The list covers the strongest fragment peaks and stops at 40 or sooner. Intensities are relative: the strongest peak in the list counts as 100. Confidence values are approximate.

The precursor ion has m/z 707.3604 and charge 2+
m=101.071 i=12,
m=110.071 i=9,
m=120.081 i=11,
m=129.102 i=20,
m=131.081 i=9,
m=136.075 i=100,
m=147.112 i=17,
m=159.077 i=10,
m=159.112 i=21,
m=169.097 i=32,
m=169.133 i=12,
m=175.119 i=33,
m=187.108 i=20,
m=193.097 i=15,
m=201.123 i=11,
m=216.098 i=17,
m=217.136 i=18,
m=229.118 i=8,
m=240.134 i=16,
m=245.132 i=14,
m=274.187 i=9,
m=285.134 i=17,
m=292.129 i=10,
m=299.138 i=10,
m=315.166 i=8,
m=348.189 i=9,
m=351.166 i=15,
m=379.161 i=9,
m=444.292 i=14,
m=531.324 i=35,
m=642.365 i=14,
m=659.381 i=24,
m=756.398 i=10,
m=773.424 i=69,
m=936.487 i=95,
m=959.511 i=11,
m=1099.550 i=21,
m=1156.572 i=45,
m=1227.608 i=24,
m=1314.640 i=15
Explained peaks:
| m/z | ion |
|---|---|
| 101.071 | imm(Q) |
| 131.081 | int. SA-CO |
| 136.075 | imm(Y) |
| 159.077 | int. SA |
| 159.112 | a2 |
| 169.097 | b2-H2O |
| 175.119 | y1 |
| 187.108 | b2 |
| 216.098 | int. QS |
| 240.134 | b3-H2O |
| 274.187 | y2 |
| 292.129 | int. AGY |
| 315.166 | b4 |
| 379.161 | int. SAGY |
| 444.292 | y4 |
| 531.324 | y5 |
| 659.381 | y6 |
| 756.398 | y7-NH3 |
| 773.424 | y7 |
| 936.487 | y8 |
| 1099.550 | y9 |
| 1156.572 | y10 |
| 1227.608 | y11 |
| 1314.640 | y12 |
Rank 1: VSAGYYNQSGLVR
Est. probability: 99%
Modifications: none | Formula: C62H96N18O20 | Error: +1.0 ppm | Matched intensity: 76% | Observed mass: 1412.706 Da

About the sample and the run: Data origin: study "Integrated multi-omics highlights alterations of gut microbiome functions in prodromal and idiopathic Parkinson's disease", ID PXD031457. Sample details: organism: human gut metagenome; material: feces. Proteolysis was carried out with trypsin. Tandem mass spectra were obtained on Q Exactive HF.